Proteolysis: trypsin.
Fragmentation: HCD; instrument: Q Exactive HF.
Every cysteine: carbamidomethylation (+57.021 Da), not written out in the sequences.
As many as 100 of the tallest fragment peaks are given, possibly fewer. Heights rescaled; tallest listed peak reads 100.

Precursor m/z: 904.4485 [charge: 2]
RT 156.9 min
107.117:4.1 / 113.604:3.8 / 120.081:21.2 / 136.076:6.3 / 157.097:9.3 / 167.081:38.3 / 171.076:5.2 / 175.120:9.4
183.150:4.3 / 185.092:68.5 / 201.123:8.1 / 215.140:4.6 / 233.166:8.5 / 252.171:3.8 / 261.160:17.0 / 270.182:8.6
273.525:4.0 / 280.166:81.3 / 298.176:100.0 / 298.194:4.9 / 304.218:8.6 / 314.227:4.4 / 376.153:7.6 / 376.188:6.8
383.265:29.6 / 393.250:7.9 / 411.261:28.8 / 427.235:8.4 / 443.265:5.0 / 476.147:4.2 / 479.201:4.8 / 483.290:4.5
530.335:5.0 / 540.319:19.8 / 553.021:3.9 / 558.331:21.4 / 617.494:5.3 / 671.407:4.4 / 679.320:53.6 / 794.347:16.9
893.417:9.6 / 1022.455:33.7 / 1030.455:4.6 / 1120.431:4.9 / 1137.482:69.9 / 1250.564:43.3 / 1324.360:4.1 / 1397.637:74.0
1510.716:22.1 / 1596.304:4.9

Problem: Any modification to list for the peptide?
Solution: The answer is no.

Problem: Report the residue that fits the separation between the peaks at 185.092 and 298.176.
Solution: Here the gap is 113.084, a match for leucine or isoleucine (L/I) with its residue mass of 113.084.

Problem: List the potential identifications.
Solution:
- PSIIFIDEVDSLCGSR (confidence 99%)

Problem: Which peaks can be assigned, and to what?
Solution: y1 175.120, y4 479.201, y6 679.320, y7 794.347, y8 893.417, y9 1022.455, y10 1137.482, y11 1250.564, y12 1397.637, y13 1510.716, b2 185.092, b3 298.176, b4 411.261, b5 558.331, b6 671.407, b2-H2O 167.081, b3-H2O 280.166, b4-H2O 393.250, b5-H2O 540.319, a2 157.097, a3 270.182, a4 383.265, a5 530.335, internal SI 201.123, internal IF-CO 233.166, internal IF 261.160, internal FID 376.188, imm F 120.081

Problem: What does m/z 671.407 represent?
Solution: m/z 671.407 is assigned as b6, that is, the first 6 residues (PSIIFI), charge 1+.